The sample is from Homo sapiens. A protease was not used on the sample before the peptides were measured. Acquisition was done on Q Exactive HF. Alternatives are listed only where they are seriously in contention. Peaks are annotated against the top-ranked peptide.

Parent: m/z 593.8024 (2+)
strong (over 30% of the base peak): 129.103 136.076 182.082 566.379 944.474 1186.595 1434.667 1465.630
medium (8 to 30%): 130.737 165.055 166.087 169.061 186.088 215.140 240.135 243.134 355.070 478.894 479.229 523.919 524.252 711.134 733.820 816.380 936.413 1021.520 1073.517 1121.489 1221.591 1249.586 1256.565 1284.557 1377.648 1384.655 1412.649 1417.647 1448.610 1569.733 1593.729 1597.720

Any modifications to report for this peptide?
None.

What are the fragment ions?
* 166.087 = y1 +F
* 816.380 = y6
* 944.474 = y7 +K
* 1073.517 = y8 +E
* 243.134 = b2 +IE
* 1021.520 = b8
* 215.140 = a2
* 1186.595 = p
* 136.076 = imm. Y

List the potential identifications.
IEKETKEYF (secure)

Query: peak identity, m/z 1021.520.
m/z: 1021.520 | Ion: b8 | Description: the first 8 residues (IEKETKEY), charge 1+

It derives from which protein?
Lanosterol 14-alpha demethylase (CYP51A1, Q16850), residues 181 to 189.

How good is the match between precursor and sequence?
Compared with the calculated m/z (593.8032), the error amounts to -1.3 ppm.

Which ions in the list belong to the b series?
b2 and b8.